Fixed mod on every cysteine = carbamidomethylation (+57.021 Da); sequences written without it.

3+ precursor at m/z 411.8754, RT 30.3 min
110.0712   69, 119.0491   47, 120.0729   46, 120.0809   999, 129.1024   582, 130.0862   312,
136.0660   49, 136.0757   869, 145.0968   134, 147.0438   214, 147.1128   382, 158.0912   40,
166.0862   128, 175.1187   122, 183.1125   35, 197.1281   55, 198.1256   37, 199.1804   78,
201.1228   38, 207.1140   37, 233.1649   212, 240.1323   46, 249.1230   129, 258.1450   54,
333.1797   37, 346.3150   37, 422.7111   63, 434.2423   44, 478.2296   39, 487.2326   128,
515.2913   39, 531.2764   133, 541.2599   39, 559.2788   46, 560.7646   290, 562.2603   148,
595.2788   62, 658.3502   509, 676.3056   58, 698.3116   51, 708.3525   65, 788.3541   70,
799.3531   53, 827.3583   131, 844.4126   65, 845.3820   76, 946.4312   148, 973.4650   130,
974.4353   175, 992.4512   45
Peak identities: 120.0809 is immonium F; 129.1024 is y1-H2O; 147.1128 is y1; 130.0862 is y1-NH3; 560.7646 is y9++; 233.1649 is a2; 562.2603 is internal-FEER; 973.4650 is y8; 487.2326 is y8++; 844.4126 is y7; 422.7111 is y7++; 258.1450 is y2-H2O; 559.2788 is y5; 478.2296 is y8-H2O++; 541.2599 is y5-H2O; 333.1797 is y3
Possible peptides:
1. IFEERPEGEK (0.99)
Formula: C54H84N14O19 | Calculated mass: 1232.6037 Da | Precursor error: +0.5 ppm | Explained intensity: 48% | Cleavages seen: 6 of 9 | Protein: Uncharacterized protein (A0A3Q7FVE1) | Location: 117-126 | Protein's organism: Solanum lycopersicum | Measured neutral mass: 1232.604 Da

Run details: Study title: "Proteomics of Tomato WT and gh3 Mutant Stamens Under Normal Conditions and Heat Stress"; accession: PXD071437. The biological material was derived from Solanum lycopersicum. Sample details: strain: Micro-Tom; material: stamens from 10 mm floral buds. Cleavage enzyme: trypsin. Source instrument: Q Exactive.